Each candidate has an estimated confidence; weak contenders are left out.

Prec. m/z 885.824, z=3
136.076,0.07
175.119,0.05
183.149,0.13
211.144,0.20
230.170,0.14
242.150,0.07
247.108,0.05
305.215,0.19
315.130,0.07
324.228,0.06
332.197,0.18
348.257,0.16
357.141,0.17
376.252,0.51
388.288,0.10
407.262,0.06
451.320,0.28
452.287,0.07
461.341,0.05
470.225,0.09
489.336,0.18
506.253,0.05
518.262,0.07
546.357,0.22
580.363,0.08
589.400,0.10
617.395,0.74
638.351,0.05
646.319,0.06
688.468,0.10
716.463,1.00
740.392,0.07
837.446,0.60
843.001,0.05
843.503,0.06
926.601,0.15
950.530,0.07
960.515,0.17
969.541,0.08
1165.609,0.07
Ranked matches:
* [+304.2071]-VAAAVPHADTQASEVPVAADK[+304.2071] (toss-up)
Neutral mass: 2654.450 Da
Identified fragments: 242.15: AAV internal; 305.22: whole tag; 451.32: y_1; 546.36: b_3; 589.40: a_4; 617.40: b_4; 688.47: a_5; 716.46: b_5

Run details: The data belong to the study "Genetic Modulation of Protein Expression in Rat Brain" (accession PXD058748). The biological source of the sample is Rattus norvegicus. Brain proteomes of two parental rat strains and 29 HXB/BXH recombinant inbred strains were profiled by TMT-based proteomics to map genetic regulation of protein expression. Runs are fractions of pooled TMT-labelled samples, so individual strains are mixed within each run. Recorded for this sample: material: whole brain. Cleavage enzyme: trypsin. Note that the data were acquired on Orbitrap Fusion with HCD fragmentation.